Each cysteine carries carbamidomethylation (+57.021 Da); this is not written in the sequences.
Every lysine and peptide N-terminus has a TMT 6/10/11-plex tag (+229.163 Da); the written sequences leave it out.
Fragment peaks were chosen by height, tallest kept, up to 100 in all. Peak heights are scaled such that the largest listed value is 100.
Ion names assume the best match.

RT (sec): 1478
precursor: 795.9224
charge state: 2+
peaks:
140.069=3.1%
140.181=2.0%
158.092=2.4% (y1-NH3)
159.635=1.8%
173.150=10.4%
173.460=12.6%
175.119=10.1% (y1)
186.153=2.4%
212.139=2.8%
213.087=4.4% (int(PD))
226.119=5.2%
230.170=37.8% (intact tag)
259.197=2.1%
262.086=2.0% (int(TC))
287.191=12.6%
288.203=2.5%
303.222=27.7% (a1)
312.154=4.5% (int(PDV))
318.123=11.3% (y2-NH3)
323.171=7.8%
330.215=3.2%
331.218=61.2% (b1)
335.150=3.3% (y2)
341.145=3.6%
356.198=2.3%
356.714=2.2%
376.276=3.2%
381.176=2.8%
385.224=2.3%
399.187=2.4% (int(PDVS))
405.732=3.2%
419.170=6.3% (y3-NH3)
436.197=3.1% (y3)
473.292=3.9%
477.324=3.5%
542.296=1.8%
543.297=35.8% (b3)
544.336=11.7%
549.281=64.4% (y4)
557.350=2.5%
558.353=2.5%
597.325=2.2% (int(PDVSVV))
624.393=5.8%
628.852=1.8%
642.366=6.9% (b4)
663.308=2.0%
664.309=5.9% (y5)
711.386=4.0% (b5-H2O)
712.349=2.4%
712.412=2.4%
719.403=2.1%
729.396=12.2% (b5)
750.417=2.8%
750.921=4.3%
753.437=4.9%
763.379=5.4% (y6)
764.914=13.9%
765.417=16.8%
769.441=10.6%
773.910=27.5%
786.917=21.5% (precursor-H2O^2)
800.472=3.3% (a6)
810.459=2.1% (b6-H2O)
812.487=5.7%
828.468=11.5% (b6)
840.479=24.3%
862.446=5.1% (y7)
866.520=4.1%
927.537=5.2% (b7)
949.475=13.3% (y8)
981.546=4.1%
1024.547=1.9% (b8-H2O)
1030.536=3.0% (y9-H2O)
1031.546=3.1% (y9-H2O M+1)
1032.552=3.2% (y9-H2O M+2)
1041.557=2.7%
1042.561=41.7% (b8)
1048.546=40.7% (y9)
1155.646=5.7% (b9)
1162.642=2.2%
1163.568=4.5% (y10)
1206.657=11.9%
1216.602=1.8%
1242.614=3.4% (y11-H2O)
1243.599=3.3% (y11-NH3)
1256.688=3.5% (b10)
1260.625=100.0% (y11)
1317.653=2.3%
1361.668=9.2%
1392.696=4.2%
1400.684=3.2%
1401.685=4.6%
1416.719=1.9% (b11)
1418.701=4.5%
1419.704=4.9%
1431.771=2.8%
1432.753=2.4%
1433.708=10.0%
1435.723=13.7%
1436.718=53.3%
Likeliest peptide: TPDVSVVDLTCR
Probability: 0.99
Chemical formula: C64[13C]4H116N17[15N]O23S | Calculated mass: 1589.8286 Da | Error: +1.0 ppm | Share of listed intensity explained: 61% | Cleavages seen: 11 of 11 | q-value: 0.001 | Protein: Glyceraldehyde-3-phosphate dehydrogenase, testis-specific (GAPDHS, O14556) | Protein's organism: Homo sapiens

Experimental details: The sample derives from Homo sapiens. Sample conditions: material: sperm from semen; clinical group: normal. Proteins were cut into peptides with trypsin. Mass spectrometer Orbitrap Fusion, fragmentation HCD.